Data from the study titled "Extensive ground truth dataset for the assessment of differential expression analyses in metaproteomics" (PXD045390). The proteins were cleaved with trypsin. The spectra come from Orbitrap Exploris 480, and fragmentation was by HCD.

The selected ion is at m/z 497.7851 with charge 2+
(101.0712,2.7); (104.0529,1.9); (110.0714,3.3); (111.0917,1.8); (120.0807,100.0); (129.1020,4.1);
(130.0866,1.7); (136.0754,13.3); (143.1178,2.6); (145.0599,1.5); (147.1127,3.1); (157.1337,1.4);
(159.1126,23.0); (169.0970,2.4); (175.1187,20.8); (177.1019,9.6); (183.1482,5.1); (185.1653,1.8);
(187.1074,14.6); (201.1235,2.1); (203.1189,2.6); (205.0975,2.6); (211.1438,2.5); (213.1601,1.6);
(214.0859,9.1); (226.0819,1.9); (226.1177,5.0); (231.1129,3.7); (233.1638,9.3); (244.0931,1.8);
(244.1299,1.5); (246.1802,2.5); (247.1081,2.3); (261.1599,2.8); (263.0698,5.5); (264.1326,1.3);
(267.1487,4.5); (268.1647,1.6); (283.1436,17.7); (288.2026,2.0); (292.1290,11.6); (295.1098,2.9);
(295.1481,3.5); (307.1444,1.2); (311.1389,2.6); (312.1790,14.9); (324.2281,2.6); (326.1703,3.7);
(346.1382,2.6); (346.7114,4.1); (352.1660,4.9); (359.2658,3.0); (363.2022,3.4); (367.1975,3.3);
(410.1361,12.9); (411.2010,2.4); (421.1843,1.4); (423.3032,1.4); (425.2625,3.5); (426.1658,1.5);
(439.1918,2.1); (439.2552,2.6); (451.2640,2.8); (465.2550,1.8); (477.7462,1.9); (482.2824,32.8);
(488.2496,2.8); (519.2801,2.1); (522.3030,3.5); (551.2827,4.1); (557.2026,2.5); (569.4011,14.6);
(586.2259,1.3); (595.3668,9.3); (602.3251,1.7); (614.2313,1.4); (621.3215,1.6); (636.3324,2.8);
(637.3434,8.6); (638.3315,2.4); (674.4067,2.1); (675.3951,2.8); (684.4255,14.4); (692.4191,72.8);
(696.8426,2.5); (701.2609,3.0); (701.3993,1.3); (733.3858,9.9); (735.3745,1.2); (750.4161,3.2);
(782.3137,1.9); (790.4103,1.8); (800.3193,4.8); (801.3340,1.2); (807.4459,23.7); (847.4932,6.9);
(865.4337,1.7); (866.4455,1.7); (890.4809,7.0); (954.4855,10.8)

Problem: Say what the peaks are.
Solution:
y1 +K	147.11
y2 +V	246.18
y3 +L	359.27
y5 +PL	569.40
y6 +D	684.43
y7 +Y	847.49
b2 +FY	311.14
b3 +D	426.17
y1-H2O	129.10
y1-NH3	130.09
a2	283.14
int(PLL)	324.23
int(DPL)	326.17
int(DPLL)	439.26
immonium F	120.08
immonium Y	136.08

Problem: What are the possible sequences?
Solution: FYDPLLVK
Confidence: confident
Probably co-isolated: VSGFFM(ox)DPLGIHR/3 at m/z 497.92, with y1 175.12, b2 187.11, b3 244.13, y2 312.18, y3 425.26, y4 482.28, y5 595.37, y6 692.42, y7 807.45, y8 954.49